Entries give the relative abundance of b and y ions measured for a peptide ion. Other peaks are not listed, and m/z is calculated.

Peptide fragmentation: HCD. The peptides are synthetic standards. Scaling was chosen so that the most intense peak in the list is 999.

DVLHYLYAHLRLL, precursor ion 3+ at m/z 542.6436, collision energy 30
132.102 140 y1+
215.103 559 b2+
245.186 80 y2+
326.219 430 y5++
328.187 40 b3+
361.737 140 y6++
401.287 170 y3+
443.269 200 y7++
452.732 20 b7++
465.246 170 b4+
499.811 150 y8++
514.371 589 y4+
556.780 50 b9++
581.343 619 y9++
628.309 150 b5+
649.872 999 y10++
651.430 420 y5+
691.372 40 b11++
706.414 470 y11++
722.467 300 y6+
741.393 230 b6+
885.531 240 y7+
904.456 100 b7+
975.493 110 b8+
998.615 170 y8+
1161.678 160 y9+

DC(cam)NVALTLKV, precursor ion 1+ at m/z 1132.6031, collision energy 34
246.181 350 y2+
276.065 609 b2+
359.265 100 y3+
390.108 859 b3+
460.313 250 y4+
489.176 999 b4+
560.213 689 b5+
573.397 190 y5+
644.434 160 y6+
673.297 240 b6+
743.503 30 y7+
774.345 190 b7+
857.545 20 y8+
887.429 40 b8+
1015.524 10 b9+
1017.576 40 y9+

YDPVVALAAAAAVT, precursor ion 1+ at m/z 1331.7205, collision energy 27
475.219 40 b4+
574.287 110 b5+
645.324 260 b6+
758.408 400 b7+
829.445 679 b8+
900.483 889 b9+
971.520 999 b10+
1042.557 899 b11+
1113.594 559 b12+
1212.662 110 b13+

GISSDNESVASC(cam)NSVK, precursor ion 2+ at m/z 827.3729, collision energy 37
147.113 160 y1+
171.113 420 b2+
246.181 110 y2+
258.145 150 b3+
333.213 210 y3+
345.177 30 b4+
447.256 250 y4+
460.204 40 b5+
607.287 310 y5+
694.319 649 y6+
703.289 30 b7+
765.356 999 y7+
864.424 330 y8+
951.456 619 y9+
1080.499 150 y10+
1194.542 110 y11+
1309.569 50 y12+
1396.601 40 y13+
1483.633 50 y14+